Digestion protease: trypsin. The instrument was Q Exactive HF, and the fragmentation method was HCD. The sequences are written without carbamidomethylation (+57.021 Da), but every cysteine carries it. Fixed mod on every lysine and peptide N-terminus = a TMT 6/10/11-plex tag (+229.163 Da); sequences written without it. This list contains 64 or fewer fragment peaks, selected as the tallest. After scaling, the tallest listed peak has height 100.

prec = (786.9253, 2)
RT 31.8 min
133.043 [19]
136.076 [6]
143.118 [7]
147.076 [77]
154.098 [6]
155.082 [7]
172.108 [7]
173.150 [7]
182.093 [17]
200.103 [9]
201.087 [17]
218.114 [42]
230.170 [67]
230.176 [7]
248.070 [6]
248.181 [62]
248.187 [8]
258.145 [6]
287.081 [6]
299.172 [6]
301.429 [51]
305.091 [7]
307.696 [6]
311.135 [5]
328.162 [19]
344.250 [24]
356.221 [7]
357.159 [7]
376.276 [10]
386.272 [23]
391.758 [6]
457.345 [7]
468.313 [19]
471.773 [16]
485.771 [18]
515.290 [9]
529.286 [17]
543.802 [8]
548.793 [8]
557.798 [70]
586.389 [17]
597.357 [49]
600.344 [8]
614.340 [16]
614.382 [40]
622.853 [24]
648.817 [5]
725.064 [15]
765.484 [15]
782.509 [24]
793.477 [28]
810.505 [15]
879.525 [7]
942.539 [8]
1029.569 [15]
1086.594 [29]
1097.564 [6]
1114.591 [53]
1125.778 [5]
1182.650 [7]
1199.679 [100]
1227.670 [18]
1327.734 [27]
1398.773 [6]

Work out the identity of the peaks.
| m/z | ion |
|---|---|
| 133.04 | Imm-C(cam) |
| 147.08 | y(1) |
| 200.10 | y(2)-H2O |
| 201.09 | y(2)-NH3 |
| 218.11 | y(2) |
| 230.17 | intact tag |
| 248.07 | internal CS |
| 258.15 | internal SGL |
| 287.08 | internal CSG-H2O |
| 299.17 | internal GLQ |
| 305.09 | internal CSG |
| 328.16 | y(3)-H2O |
| 357.16 | internal PVC |
| 386.27 | b(1) |
| 457.35 | a(2) |
| 468.31 | b(2)-NH3 |
| 485.77 | b(6)++ |
| 529.29 | b(7)++ |
| 548.79 | b(8)-H2O++ |
| 557.80 | b(8)++ |
| 586.39 | a(3) |
| 597.36 | b(3)-NH3 |
| 614.34 | b(9)++ |
| 614.38 | b(3) |
| 782.51 | a(5) |
| 793.48 | b(5)-NH3 |
| 810.51 | b(5) |
| 1086.59 | a(8) |
| 1097.56 | b(8)-NH3 |
| 1114.59 | b(8) |
| 1199.68 | a(9) |
| 1227.67 | b(9) |

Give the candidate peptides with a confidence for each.
RVEPVCSGLQAQ
Certainty: secure